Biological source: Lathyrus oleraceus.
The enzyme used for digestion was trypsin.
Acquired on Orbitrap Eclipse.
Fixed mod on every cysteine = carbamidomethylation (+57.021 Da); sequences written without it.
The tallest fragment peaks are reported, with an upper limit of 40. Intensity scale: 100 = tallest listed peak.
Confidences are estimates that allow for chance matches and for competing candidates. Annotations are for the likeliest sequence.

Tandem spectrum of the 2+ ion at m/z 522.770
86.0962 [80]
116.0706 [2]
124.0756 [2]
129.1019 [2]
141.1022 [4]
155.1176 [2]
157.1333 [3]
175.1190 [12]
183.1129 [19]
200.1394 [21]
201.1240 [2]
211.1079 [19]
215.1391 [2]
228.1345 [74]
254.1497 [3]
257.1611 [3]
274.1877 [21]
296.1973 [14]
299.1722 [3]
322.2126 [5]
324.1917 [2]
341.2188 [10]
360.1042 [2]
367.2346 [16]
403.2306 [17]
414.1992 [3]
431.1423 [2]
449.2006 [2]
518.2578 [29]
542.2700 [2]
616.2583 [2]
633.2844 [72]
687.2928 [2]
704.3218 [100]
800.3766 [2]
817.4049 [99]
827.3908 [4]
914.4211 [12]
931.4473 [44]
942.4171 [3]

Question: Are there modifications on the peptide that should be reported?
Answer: No, none to report.

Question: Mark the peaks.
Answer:
- imm. L/I, 86.0962
- y1+, 175.1190
- a2+, 200.1394
- b2-NH3+, 211.1079
- b2+, 228.1345
- y2-NH3+, 257.1611
- y2+, 274.1877
- int NLA, 299.1722
- b3-NH3+, 324.1917
- b3+, 341.2188
- int DDE, 360.1042
- y3+, 403.2306
- int NLAD, 414.1992
- int ADDE, 431.1423
- y4+, 518.2578
- y5-NH3+, 616.2583
- y5+, 633.2844
- y6-NH3+, 687.2928
- y6+, 704.3218
- y7-NH3+, 800.3766
- y7+, 817.4049
- y8-NH3+, 914.4211
- y8+, 931.4473

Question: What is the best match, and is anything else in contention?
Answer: INLADDEVR (0.99)